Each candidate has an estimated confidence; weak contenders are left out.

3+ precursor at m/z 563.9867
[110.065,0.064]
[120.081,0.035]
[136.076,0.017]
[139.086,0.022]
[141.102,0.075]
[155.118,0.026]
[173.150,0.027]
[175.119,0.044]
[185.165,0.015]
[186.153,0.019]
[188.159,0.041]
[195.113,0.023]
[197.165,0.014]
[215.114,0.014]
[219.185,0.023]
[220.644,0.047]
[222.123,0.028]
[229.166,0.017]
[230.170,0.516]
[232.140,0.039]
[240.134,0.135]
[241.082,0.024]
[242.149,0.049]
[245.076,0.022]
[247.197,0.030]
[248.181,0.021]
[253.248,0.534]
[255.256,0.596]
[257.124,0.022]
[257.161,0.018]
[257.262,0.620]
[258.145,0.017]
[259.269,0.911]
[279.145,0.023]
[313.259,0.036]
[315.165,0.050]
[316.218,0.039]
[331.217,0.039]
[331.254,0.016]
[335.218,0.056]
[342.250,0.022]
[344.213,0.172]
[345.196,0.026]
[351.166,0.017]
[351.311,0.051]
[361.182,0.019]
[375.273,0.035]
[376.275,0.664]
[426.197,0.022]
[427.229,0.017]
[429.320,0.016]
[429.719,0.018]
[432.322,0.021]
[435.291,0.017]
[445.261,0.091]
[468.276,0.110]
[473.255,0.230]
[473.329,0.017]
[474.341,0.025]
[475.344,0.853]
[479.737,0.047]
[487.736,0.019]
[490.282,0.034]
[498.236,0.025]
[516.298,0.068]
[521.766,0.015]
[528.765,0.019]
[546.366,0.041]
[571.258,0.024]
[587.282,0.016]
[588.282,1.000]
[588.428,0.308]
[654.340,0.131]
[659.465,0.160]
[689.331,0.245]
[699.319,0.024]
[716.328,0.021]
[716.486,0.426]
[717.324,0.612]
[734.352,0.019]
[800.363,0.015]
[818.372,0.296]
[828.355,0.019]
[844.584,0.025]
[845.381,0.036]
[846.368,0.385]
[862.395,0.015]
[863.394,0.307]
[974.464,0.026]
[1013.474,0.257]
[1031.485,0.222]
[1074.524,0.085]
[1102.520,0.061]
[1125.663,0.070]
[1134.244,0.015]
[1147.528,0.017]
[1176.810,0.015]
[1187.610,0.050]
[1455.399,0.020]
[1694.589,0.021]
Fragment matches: whole tag = 230.170, int(GAI) = 242.149, y1 = 376.275, y2 = 475.344, b6^2+ = 487.736, y3 = 588.428, y4 = 659.465, y5 = 716.486, b6 = 974.464, b7-H2O = 1013.474, b7 = 1031.485, a8 = 1074.524, b8 = 1102.520
Call: NEDEEK[TMT6plex]GAIVK[TMT6plex] 99%
Theoretical neutral mass: 1688.9351 Da; Mass error: +1.9 ppm; Share of listed intensity explained: 30%; Cleavages seen: 5 of 10; Stretches of unproven order: N1-K6

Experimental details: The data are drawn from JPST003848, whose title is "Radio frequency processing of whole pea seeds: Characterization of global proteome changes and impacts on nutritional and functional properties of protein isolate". The origin of the sample is Lathyrus oleraceus subsp. oleraceus. The sample: material: seed protein isolate. Proteins were cut into peptides with trypsin. Acquisition instrument: Q Exactive.